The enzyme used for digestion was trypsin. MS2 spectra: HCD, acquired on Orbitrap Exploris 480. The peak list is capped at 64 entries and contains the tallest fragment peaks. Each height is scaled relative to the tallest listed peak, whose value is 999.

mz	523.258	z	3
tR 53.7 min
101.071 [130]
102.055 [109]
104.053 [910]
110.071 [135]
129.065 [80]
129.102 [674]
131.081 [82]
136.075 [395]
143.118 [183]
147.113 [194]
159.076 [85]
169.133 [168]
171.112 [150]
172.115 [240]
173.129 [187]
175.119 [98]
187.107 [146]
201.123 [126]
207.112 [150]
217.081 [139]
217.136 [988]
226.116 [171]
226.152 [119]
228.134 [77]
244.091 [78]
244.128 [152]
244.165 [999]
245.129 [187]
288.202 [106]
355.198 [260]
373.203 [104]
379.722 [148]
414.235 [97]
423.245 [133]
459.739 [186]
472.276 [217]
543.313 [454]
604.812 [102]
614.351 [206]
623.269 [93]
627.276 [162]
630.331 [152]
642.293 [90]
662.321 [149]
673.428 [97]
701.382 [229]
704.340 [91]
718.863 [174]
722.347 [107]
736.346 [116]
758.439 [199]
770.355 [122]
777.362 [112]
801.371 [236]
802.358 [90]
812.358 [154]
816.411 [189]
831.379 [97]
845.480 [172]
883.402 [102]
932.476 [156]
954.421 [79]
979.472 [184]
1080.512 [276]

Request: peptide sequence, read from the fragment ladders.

Charge 3+ and m/z 523.258 put the neutral mass of the precursor at 1566.752 Da.

y fragments, read from the C-terminus, starting with one water and one proton (19.018):
y1 147.113: +128.095 = K
y2 244.165: +97.052 = P
y3 373.203: +129.038 = E
y4 472.276: +99.073 = V
y5 543.313: +71.037 = A
y6 614.351: +71.038 = A
y7 701.382: +87.031 = S
y8 816.411: +115.029 = D
y9 979.472: +163.061 = Y
y10 1080.512: +101.040 = T
Intact peptide (MH+) less the final y ion: 487.25 = an unresolved gap

From a start of one proton (1.007), the b ions read from the N-terminal end:
b2 245.129: +244.122 = a gap (could be F + P, or L/I + M, in either order)
b? 954.421: +709.292 = an unresolved gap

Between the cleavages of b 245.129 and y 1080.512, by the precursor mass: 243.13 = a gap (could be D + K, or R + S, in either order)

Reading, N- to C-terminus: (244.122 Da)(243.13 Da)TYDSAAVEPK (unresolved stretches are given as masses).

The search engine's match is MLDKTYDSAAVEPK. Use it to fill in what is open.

The gap of 244.122 is ML, calculated 244.125.
The gap of 243.13 is DK, calculated 243.122.
The whole peptide comes to 1566.760 Da, against 1566.752 measured.

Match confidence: near certain, 99%
Peak annotations: 102.055 is imm(E), 104.053 is imm(M), 129.102 is y1-H2O, 131.081 is int. SA-CO, 136.075 is imm(Y), 143.118 is int. AV-CO, 147.113 is y1, 159.076 is int. SA, 171.112 is int. AV, 187.107 is y3²⁺, 217.136 is a2, 226.152 is y2-H2O, 244.128 is int. DK, 244.165 is y2, 245.129 is b2, 355.198 is y3-H2O, 373.203 is y3, 472.276 is y4, 543.313 is y5, 604.812 is y11²⁺, 614.351 is y6, 662.321 is y12²⁺, 701.382 is y7, 718.863 is y13²⁺, 816.411 is y8, 954.421 is b8, 979.472 is y9, 1080.512 is y10